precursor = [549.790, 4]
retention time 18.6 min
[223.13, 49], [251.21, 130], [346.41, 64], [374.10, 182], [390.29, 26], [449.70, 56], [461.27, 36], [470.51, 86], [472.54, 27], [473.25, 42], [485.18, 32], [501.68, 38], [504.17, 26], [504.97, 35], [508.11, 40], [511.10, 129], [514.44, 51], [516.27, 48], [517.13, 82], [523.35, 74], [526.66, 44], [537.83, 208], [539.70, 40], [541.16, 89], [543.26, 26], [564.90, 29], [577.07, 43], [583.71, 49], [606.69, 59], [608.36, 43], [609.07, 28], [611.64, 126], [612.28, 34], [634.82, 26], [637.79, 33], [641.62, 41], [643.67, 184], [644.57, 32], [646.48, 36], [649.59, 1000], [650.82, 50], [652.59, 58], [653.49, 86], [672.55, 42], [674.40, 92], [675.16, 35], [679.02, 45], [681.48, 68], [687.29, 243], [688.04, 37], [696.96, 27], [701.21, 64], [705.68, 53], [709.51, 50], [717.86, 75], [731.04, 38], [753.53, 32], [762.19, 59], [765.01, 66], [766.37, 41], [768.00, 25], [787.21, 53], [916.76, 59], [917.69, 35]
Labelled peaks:
ion	m/z
y3	374.10
y6	674.40
y7	787.21
y10^2	583.71
y16^3	611.64
y17^3	649.59
y18^3	687.29
b2	251.21
b12^3	470.51
a2	223.13
Best match: HLISSLQNHNHQLKGDAQR
Estimated confidence: near certain
Formula: C92H150N34O29 | Bond coverage: 7 of 18 | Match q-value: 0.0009 | Organism: Homo sapiens | Observed mass: 2195.131 Da | Order not shown by the fragments: S4-H9, N10-Q12, K14-D16, A17-R19

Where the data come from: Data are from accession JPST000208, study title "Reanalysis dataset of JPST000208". Origin (species): Homo sapiens. Conditions of this sample: material: cultured cells; health: colorectal cancer; mixed cell lines: SW480 (non-metastatic) and SW620 (metastatic). The proteins had been digested by trypsin. What were the spectra measured on? LTQ Orbitrap Velos. Low-resolution MS/MS; allow 0.5 m/z on fragment masses.